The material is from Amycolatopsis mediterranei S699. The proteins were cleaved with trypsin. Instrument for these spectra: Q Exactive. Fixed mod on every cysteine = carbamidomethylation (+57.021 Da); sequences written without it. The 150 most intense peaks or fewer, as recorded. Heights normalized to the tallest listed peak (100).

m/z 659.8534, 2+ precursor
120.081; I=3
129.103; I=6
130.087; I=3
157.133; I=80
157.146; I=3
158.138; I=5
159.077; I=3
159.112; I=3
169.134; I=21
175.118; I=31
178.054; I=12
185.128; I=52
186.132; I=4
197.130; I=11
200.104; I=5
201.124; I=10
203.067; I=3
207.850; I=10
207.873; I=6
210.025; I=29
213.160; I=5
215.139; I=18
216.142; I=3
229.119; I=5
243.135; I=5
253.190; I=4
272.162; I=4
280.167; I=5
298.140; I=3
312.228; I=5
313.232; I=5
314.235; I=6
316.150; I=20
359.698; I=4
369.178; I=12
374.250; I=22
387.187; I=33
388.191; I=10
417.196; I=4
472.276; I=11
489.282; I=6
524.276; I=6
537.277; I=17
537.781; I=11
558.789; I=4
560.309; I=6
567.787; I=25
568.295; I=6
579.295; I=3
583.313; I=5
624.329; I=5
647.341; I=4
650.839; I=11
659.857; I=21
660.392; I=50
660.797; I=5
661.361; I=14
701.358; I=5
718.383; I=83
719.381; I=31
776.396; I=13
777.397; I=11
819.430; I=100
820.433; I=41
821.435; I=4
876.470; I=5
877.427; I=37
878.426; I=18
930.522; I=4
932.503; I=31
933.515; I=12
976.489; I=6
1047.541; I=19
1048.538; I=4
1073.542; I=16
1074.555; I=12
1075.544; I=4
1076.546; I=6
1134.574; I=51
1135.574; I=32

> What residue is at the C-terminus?
It is arginine (R).

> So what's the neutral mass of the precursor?
It is 1317.692 Da, since (m/z − 1.00728) × 2 gives that value.

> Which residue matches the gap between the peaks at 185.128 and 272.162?
The gap is 87.034, which matches serine (S), residue mass 87.032.

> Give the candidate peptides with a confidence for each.
ALSDLTGTADAKR [very strong]

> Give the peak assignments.
ion	m/z
y1 +R	175.118
y3 +AK	374.250
y4 +D	489.282
y5 +A	560.309
y7 +GT	718.383
y7^2	359.698
y8 +T	819.430
y9 +L	932.503
y10 +D	1047.541
y10^2	524.276
y11 +S	1134.574
y11^2	567.787
y12^2 +L	624.329
b2 +AL	185.128
b3 +S	272.162
b4 +D	387.187
y7-17	701.358
y11-18^2	558.789
b4-18	369.178
b6-18	583.313
a2	157.133
parent-18^2	650.839
internal TG	159.077
internal LT-18	197.130
internal LS	201.124
internal SD	203.067
internal LT	215.139
internal DL	229.119
internal LSD-18	298.140
internal LSD	316.150
internal SDLT	417.196
a2+i	158.138
b2+i	186.132
internal LT+i	216.142
b4+i	388.191
y7+i	719.381
y8+i	820.433
y8+2i	821.435
y10+i	1048.538
y11+i	1135.574